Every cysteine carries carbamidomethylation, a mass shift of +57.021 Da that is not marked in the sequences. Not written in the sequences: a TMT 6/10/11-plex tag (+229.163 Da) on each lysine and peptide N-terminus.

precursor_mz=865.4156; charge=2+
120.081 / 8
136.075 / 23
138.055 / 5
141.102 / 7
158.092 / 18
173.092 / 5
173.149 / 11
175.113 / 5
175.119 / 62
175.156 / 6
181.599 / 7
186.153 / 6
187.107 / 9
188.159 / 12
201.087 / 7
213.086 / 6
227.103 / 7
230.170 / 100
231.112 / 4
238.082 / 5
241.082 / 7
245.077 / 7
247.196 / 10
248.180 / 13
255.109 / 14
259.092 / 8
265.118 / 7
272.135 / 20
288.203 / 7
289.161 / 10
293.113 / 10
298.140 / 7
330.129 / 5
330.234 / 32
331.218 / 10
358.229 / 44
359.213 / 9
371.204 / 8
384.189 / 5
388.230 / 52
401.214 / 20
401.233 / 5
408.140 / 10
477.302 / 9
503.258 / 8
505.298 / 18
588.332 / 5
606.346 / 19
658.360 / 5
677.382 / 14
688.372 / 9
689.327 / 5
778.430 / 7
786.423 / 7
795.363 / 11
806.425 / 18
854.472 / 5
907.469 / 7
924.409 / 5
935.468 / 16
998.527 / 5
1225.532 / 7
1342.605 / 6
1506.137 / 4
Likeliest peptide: QFTAEEYEDVNR
Posterior probability: 99%
Modifications: only the fixed ones | Formula: C72[13C]4H113N18[15N]O27 | Mass error: +0.5 ppm | Source protein: Phospholipid-transporting ATPase (Atp11b, A0A8I6ATU1)
Explained peaks: cleaved tag 230.170, y1 175.119, y3 388.230, b1 358.229, a1 330.234, imm(Y) 136.075, y2-NH3 272.135, b3 606.346, y1-NH3 158.092, b5 806.425, b2 505.298, b6 935.468, b4 677.382, y6 795.363, internal-YED 408.140, y2 289.161, internal-EY 293.113, a2 477.302, imm(F) 120.081, y4 503.258, y3-NH3 371.204, internal-EE 259.092, internal-ED 245.077, a6 907.469, internal-EY-CO 265.118, internal-AE 201.087, internal-EE-H2O 241.082, a5 778.430, y10 1225.532, b9 1342.605, b3-H2O 588.332, y7 924.409, internal-TA 173.092, internal-AEE 330.129

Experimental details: Material from Rattus norvegicus was analysed. Sample conditions: material: whole brain. The proteins were cleaved with trypsin. MS/MS on Orbitrap Fusion, fragmentation by HCD.